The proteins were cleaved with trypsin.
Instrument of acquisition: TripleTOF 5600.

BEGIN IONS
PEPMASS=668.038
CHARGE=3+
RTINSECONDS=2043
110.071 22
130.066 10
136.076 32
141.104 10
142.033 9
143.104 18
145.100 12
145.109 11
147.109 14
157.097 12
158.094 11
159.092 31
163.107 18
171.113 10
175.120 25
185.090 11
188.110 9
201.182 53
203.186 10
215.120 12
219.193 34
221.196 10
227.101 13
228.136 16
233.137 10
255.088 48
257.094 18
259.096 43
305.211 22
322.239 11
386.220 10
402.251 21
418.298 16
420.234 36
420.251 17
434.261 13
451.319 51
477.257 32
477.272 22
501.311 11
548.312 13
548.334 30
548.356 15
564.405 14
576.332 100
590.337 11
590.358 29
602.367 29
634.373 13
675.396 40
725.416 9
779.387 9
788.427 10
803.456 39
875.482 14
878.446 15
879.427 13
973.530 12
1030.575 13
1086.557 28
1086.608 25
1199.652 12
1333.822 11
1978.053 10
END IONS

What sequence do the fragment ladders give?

Precursor neutral mass is 2001.092 Da (m/z 668.038, charge state 3+).

Start at 19.018 (water plus a proton) and follow the y series from the C-terminus:
y1 175.120: +156.102 = R
y? 402.251: +227.131 = a gap that may be A + R, or L/I + N, or Q + V (this step gives no order)
y? 501.311: +99.060 = V
y? 602.367: +101.056 = T
y? 788.427: +186.060 = W
y? 1086.557: +298.130 = a stretch of undetermined residues
y? 1199.652: +113.095 = L/I
Intact peptide (MH+) less the final y ion: 802.45 = a stretch of undetermined residues

Take a proton (1.007) as the start and read the b series from the N-terminus:
b1 420.234: +419.227 = D with the terminal +304.21
b2 477.257: +57.023 = G
b3 576.332: +99.075 = V
b4 675.396: +99.064 = V
b5 803.456: +128.060 = Q
b? 1030.575: +227.119 = a gap that may be A + R, or L/I + N, or Q + V (this step gives no order)

The complement of y 1086.557 lies 114.03 from b 1030.575: perhaps N, or G + G
The complement of y 788.427 lies 184.10 from b 1030.575: a gap that may be A + L/I, or P + S (this step gives no order)

These steps get as far as [+304.2054]-DGVVQL[gap 114.03][gap 184.10]WTV[gap 227.131]R, leaving the gaps open. Read L as L or I.

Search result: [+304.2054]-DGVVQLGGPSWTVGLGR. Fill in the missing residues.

The gap of 114.03 is GG, calculated 114.043.
The gap of 184.10 is PS, calculated 184.085.
The gap of 227.131 is GLG, calculated 227.127.
Its calculated mass is 2001.095 Da, and the precursor gives 2001.092.

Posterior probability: 99%
Peak assignments:
y1-NH3: 158.094
Imm-W: 159.092
y1: 175.120
internal LGG: 228.136
whole tag: 305.211
y4: 402.251
b1: 420.234
b2: 477.257
y5: 501.311
a3: 548.334
b3: 576.332
y6: 602.367
b4: 675.396
y7: 788.427
b5: 803.456
y8: 875.482
b8: 1030.575
y11: 1086.557
y12: 1199.652